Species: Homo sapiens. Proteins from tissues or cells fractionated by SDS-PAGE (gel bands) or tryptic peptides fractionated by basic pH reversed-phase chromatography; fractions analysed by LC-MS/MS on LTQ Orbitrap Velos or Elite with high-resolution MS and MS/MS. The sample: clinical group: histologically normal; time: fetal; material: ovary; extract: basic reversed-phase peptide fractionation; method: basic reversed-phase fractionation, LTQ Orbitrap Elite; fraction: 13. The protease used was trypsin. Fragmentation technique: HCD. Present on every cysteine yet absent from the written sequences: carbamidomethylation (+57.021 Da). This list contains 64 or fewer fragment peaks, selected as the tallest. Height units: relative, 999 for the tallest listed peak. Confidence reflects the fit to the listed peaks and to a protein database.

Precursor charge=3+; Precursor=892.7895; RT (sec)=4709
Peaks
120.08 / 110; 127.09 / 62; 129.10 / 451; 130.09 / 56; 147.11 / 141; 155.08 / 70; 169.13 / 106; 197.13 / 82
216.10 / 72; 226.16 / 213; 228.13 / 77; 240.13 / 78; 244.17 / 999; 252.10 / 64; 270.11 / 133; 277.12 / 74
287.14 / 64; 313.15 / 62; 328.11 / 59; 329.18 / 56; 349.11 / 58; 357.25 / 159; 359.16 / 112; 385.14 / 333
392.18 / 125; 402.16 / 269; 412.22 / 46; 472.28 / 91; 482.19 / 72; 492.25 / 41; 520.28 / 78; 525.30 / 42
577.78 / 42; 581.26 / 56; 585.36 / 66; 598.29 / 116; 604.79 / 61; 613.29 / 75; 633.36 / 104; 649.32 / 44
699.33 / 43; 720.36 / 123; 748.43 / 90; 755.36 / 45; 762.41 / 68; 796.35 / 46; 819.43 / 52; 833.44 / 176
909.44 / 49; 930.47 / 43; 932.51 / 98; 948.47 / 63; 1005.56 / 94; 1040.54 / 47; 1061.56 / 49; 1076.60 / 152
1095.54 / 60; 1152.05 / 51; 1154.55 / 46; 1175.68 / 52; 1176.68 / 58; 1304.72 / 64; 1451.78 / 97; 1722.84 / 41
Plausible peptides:
1. [Carbamyl]-KDDPVTNLNNAFEVAEKYLDIPK [99%]
Modified residues: carbamylation on the N-terminus | Elemental formula: C119H186N30O40 | Protein match: Alpha-actinin-4 (ACTN4, O43707) | Location: 217-239 | Precursor neutral mass: 2675.347 Da | Residues the ladder does not order: K1-D2, P4-V5, L8-N10, E16-K17
Matched peaks: y1 (147.11), y2 (244.17), y3 (357.25), y4 (472.28), y5 (585.36), y6 (748.43), y8 (1005.56), y9 (1076.60), y10 (1175.68), y11 (1304.72), y12 (1451.78), y16++ (932.51), b2 (287.14), b3 (402.16), b5 (598.29), b6 (699.33), b10 (1154.55), b10++ (577.78), b11++ (613.29), y1-H2O (129.10), y1-NH3 (130.09), y2-H2O (226.16), b2-NH3 (270.11), b3-NH3 (385.14), b4-NH3 (482.19), b5-NH3 (581.26), b7-NH3 (796.35), b8-NH3 (909.44), b11-NH3++ (604.79), b20-NH3++ (1152.05), internal PV-CO (169.13), internal PV (197.13), internal TN (216.10), internal NL (228.13), internal FE (277.12), internal DDP (328.11), internal TNL (329.18), internal YLD (392.18), internal PVTN (412.22), internal AEKY (492.25), internal KYLD (520.28), internal PVTNL (525.30), F immonium (120.08), y10 iso1 (1176.68)